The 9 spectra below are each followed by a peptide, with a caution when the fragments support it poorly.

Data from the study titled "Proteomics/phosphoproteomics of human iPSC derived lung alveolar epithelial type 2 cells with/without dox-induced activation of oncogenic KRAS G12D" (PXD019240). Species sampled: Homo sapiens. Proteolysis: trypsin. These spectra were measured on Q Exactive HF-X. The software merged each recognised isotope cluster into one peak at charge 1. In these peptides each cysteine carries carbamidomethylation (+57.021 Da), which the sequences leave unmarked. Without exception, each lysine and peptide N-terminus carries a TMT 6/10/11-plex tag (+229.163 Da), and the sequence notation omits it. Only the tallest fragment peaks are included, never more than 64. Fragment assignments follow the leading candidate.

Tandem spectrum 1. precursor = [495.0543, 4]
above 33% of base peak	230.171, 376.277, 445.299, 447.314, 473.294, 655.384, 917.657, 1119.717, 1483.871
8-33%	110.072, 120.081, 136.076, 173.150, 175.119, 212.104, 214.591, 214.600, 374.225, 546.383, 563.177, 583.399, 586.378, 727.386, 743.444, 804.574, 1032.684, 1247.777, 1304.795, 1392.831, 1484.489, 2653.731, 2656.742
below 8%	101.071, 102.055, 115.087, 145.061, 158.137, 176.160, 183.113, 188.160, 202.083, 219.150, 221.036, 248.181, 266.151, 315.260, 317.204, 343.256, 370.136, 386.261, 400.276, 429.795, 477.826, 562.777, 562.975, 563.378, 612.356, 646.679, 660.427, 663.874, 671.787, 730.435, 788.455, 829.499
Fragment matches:
ion	m/z
y1	376.277
y2	447.314
y3	804.574
y4	917.657
y5	1032.684
y6	1119.717
y8	1247.777
y9	1304.795
b1	317.204
b2	374.225
b3	473.294
b4	586.378
b6	730.435
a3	445.299
internal SG	145.061
internal SGG	202.083
tag ion	230.171
Top candidate: SGVISGGASDLKAK, probability 99%

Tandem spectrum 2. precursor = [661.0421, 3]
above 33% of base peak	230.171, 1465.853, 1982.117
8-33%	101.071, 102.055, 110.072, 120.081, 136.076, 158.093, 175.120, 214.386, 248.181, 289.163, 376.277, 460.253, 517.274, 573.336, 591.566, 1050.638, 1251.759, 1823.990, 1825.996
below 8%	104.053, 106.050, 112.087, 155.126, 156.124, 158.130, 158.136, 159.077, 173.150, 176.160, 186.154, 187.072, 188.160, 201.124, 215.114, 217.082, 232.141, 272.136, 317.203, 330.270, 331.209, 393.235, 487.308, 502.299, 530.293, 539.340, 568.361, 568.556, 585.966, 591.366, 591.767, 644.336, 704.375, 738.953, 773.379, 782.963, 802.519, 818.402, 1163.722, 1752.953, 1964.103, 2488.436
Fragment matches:
ion	m/z
y1	175.120
y2	232.141
y3	289.163
y5	517.274
y8	818.402
b1	317.203
b3	802.519
b5	1050.638
b6	1163.722
y1-NH3	158.093
y2-NH3	215.114
y3-NH3	272.136
Imm-Q	101.071
Imm-E	102.055
Imm-R-NH3	112.087
Imm-F	120.081
tag ion	230.171
Top candidate: SQKFTLSVDVEGGR, probability 99%

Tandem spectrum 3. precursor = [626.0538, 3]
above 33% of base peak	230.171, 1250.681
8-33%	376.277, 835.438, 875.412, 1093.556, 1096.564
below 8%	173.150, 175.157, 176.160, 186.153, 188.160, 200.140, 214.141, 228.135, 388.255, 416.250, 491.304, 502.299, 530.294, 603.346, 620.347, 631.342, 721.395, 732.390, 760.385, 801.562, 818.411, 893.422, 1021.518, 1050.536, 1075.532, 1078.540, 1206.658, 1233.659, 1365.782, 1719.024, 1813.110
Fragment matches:
ion	m/z
y1	376.277
b3	801.562
tag ion	230.171
Top candidate: KITIGQGNTEK, probability 60%

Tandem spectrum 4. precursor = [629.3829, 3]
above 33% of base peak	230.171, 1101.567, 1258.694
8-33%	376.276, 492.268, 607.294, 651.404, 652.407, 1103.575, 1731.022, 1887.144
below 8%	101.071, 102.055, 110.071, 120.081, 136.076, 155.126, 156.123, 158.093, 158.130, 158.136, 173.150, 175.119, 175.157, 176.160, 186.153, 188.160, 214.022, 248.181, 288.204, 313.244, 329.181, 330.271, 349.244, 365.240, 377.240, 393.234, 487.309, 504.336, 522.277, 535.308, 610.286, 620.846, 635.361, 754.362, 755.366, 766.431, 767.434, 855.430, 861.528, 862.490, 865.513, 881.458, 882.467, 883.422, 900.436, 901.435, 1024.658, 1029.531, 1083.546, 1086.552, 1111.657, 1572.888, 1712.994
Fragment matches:
ion	m/z
y1	376.276
y5	1024.658
b1	393.234
b2	522.277
b3	635.361
b5	862.490
a1	365.240
Imm-E	102.055
Imm-Y	136.076
tag ion	230.171
Top candidate: YELLNAGYKK, probability 90%

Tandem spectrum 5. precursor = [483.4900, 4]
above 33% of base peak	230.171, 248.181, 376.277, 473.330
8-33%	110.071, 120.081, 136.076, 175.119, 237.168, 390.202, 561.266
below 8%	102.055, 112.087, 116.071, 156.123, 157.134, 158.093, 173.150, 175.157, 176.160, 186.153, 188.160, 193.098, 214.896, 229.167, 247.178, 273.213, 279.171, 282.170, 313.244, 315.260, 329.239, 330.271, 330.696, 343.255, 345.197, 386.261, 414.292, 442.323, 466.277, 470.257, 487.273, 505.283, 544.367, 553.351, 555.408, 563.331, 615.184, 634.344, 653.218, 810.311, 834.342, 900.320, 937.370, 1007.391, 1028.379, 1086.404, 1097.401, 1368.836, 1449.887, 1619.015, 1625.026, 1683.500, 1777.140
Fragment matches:
ion	m/z
y1	376.277
y2	473.330
y2++	237.168
y6++	470.257
b1	390.202
Imm-Y	136.076
tag ion	230.171
Top candidate: CVGGTAGCDSYTPK, probability 90%

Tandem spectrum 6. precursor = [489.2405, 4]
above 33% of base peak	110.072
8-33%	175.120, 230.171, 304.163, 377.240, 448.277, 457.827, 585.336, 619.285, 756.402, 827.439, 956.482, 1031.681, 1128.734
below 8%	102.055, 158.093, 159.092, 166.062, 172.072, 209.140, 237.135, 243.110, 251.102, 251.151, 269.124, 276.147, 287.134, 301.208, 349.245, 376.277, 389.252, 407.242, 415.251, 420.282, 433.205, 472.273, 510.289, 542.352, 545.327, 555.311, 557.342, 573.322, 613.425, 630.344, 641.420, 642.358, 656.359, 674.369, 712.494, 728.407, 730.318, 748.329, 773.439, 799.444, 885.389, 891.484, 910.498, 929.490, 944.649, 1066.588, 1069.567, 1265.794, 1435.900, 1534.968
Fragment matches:
ion	m/z
y1	175.120
y2	304.163
y3	433.205
y4	619.285
y5	748.329
y6	885.389
b1	377.240
b2	448.277
b3	585.336
b4	642.358
b5	756.402
b6	827.439
b7	956.482
b8	1069.567
y1-NH3	158.093
y2-NH3	287.134
y5-H2O	730.318
a1	349.245
a2	420.282
a3	557.342
a5	728.407
a6	799.444
internal GN	172.072
internal GNA	243.110
internal LH	251.151
Imm-E	102.055
Imm-H	110.072
Imm-W	159.092
tag ion	230.171
Top candidate: FAHGNAELHEWEER, probability 99%

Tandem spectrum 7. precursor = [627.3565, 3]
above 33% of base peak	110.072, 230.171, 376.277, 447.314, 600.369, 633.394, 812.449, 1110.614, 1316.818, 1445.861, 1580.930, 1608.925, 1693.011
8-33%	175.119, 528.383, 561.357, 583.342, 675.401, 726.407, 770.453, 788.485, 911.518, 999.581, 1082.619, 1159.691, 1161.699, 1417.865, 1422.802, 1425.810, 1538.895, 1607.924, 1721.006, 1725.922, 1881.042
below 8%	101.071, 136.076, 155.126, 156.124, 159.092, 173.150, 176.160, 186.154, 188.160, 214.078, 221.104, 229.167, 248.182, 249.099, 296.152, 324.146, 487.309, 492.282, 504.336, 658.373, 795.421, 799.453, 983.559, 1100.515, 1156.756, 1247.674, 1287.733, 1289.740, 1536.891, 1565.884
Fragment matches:
ion	m/z
y1	376.277
y2	447.314
y3	633.394
y4	770.453
b3	600.369
b5	812.449
b6	911.518
b8	1110.614
b9	1247.674
b3-NH3	583.342
b5-NH3	795.421
a8	1082.619
Imm-Q	101.071
Imm-H	110.072
Imm-W	159.092
tag ion	230.171
Top candidate: RVDPDVAQHWAK, probability 99%

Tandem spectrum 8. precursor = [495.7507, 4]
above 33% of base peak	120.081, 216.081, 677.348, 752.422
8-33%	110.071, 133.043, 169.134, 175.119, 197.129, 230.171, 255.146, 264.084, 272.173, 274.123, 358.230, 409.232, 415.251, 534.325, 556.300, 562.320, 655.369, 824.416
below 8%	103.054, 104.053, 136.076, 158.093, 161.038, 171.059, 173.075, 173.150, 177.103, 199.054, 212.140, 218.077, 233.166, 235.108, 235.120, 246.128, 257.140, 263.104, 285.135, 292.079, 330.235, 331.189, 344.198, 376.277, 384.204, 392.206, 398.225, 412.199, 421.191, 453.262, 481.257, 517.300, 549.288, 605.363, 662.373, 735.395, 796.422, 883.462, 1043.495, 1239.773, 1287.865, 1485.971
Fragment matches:
ion	m/z
y1	175.119
y2	272.173
y3	409.232
y4	556.300
y5	655.369
y6	752.422
y7	883.462
y8	1043.495
b1	358.230
b2	415.251
b3	562.320
b4	677.348
b5	824.416
y1-NH3	158.093
y2-NH3	255.146
y3-NH3	392.206
y6-NH3	735.395
b2-NH3	398.225
a1	330.235
a3	534.325
a5	796.422
internal PV-CO	169.134
internal PV	197.129
internal FD-CO	235.108
internal HP	235.120
internal LC-CO	246.128
internal FH-CO	257.140
internal FD	263.104
internal CM-CO	264.084
internal LC	274.123
internal FH	285.135
internal CM	292.079
internal PVF	344.198
internal VFH	384.204
internal FLC	421.191
internal PVFH	481.257
Imm-M	104.053
Imm-H	110.071
Imm-F	120.081
Imm-C(cam)	133.043
tag ion	230.171
Top candidate: QGFDFLCMPVFHPR, probability 99%

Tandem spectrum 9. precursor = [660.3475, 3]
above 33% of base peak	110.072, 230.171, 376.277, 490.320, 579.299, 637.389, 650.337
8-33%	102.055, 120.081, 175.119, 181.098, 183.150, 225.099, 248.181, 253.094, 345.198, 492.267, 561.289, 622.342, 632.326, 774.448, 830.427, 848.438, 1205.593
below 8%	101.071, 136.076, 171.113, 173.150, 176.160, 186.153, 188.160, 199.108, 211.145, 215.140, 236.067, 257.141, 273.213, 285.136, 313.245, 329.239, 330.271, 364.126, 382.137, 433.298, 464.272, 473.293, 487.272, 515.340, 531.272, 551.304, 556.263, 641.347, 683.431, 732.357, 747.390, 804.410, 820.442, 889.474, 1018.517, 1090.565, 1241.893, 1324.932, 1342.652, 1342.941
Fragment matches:
ion	m/z
y1	376.277
y2	490.320
y3	637.389
y4	774.448
y5	889.474
y6	1018.517
b1	345.198
b2	492.267
b3	579.299
b4	650.337
b5	747.390
b6	848.438
b8	1090.565
b9	1205.593
b10	1342.652
y2-NH3	473.293
b3-H2O	561.289
b4-H2O	632.326
b6-H2O	830.427
a2	464.272
a3	551.304
a4	622.342
a6	820.442
internal PT-CO	171.113
internal PT-H2O	181.098
internal PT	199.108
internal TL	215.140
internal DH-CO	225.099
internal DH	253.094
internal HF-CO	257.141
internal HF	285.136
internal EDH-H2O	364.126
internal EDH	382.137
internal PTLED	556.263
Imm-E	102.055
Imm-H	110.072
Imm-F	120.081
tag ion	230.171
Top candidate: DFSAPTLEDHFNK, probability 99%